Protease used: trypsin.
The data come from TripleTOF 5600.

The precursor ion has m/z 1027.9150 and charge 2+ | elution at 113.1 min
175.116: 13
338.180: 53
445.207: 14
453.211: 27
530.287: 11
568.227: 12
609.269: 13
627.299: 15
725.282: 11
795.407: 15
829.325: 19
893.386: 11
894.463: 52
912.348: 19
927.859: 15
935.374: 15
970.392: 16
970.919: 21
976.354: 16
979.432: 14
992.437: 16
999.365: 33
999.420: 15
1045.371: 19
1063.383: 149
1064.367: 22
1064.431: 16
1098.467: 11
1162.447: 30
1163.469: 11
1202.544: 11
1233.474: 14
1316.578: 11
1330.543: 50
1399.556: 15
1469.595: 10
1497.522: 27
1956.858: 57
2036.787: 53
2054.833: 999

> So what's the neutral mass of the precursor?
In daltons, 2053.815, from (m/z − 1.00728) × 2.

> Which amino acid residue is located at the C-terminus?
Arginine, R.

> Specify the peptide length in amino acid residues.
Its length is 18 residues.

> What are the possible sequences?
ISSNGVS[Phospho]PAVSM[Oxidation]NM[Oxidation]DDYR 98%

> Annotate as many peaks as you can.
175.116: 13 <y1+>
338.180: 53 <y2+>
445.207: 14 <?>
453.211: 27 <y3+>
530.287: 11 <?>
568.227: 12 <y4+>
609.269: 13 <?>
627.299: 15 <b7-H3PO4+>
725.282: 11 <b7+>
795.407: 15 <b9-H3PO4+>
829.325: 19 <y6+>
893.386: 11 <b9+>
894.463: 52 <b10-H3PO4+>
912.348: 19 <y7-CH4SO+>
927.859: 15 <y16++>
935.374: 15 <?>
970.392: 16 <?>
970.919: 21 <?>
976.354: 16 <y7+>
979.432: 14 <?>
992.437: 16 <b10+>
999.365: 33 <?>
999.420: 15 <?>
1045.371: 19 <y8-H2O+>
1063.383: 149 <y8+>
1064.367: 22 <?>
1064.431: 16 <?>
1098.467: 11 <?>
1162.447: 30 <y9+>
1163.469: 11 <?>
1202.544: 11 <?>
1233.474: 14 <y10+>
1316.578: 11 <?>
1330.543: 50 <y11+>
1399.556: 15 <y12-H3PO4+>
1469.595: 10 <b14-H2O+>
1497.522: 27 <y12+>
1956.858: 57 <?>
2036.787: 53 <?>
2054.833: 999 <?>

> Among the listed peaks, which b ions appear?
b7, b9 and b10.